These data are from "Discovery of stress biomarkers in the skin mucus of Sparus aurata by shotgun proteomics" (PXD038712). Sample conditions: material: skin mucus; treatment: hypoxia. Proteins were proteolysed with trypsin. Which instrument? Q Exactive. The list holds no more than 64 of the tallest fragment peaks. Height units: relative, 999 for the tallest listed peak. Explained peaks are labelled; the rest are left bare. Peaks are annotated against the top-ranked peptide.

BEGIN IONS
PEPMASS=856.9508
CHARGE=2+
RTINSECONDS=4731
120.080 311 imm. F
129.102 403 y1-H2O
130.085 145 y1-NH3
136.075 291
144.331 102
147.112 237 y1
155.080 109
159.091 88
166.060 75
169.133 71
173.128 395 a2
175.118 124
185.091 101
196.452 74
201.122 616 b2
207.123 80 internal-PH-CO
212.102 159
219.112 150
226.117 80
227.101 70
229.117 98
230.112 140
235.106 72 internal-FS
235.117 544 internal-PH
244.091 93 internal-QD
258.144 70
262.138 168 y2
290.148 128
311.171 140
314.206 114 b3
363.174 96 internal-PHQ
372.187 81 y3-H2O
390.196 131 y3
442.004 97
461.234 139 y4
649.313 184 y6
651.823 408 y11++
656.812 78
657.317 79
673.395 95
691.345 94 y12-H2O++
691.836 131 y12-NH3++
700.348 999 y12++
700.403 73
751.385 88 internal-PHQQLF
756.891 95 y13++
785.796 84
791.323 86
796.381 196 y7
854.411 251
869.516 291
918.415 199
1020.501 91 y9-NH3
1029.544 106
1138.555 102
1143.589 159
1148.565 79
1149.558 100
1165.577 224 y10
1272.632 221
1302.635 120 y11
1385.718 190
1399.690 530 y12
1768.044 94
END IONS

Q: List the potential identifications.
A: SIIPHQQLFSTAQDK, probability 0.99
Probable co-eluting peptide: GATVIENC[Carbamidomethyl]PVTGIQVR (2+, m/z 857.45): y1 at 175.12 | b3 at 230.11 | y6 at 673.40 | y8 at 869.52 | y9 at 1029.54 | y10 at 1143.59 | y11 at 1272.63 | y12 at 1385.72